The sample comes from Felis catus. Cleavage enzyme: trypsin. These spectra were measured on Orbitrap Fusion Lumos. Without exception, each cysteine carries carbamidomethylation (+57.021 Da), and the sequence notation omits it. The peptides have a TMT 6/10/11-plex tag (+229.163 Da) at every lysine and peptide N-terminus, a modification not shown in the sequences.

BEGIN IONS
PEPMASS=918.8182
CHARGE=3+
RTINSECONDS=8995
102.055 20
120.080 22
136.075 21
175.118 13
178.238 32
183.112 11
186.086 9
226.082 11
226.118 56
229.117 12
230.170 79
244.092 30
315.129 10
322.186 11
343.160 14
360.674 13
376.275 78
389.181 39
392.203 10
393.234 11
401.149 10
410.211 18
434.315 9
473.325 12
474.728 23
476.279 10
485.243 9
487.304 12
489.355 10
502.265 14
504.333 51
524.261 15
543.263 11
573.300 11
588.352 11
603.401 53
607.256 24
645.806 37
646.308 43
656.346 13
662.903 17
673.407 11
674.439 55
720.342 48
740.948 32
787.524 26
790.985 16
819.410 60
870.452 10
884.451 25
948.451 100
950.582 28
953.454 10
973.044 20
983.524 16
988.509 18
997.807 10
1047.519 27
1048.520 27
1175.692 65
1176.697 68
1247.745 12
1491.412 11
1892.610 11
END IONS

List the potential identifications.
DM(ox)DLVEVNEAFAPQYLAVQK
Probability: 99%

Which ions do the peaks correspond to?
b6 (948.451), whole tag (230.170), y1 (376.275), y8 isotope (1176.697), y8 (1175.692), b5 (819.410), int PQ (226.118), y4 (674.439), y3 (603.401), y2 (504.333), b4 (720.342), int PQY (389.181), int NE (244.092), y6 (950.582), b7 isotope (1048.520), b7 (1047.519), y5 (787.524), b6-CH4SO (884.451), b3 (607.256), imm. F (120.080), imm. Y (136.075), imm. E (102.055), b7-CH4SO (983.524), int PQYL (502.265), int EVN (343.160), b4-CH4SO (656.346), int DL (229.117), y2-NH3 (487.304), y8 2+ (588.352), int PQYLA (573.300), b3-CH4SO (543.263), int NE-H2O (226.082), int NEA (315.129)

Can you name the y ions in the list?
y1, y2, y3, y4, y5, y6 and y8.

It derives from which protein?
Acetyl-CoA acyltransferase 2 (ACAA2, A0ABI7Y556), residues 313 to 332.

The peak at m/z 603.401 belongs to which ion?
What appears at m/z 603.401 is y3, namely the last 3 residues (VQK), charge 1+.

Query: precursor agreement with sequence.
Error -0.9 ppm vs. calculated m/z 918.8190.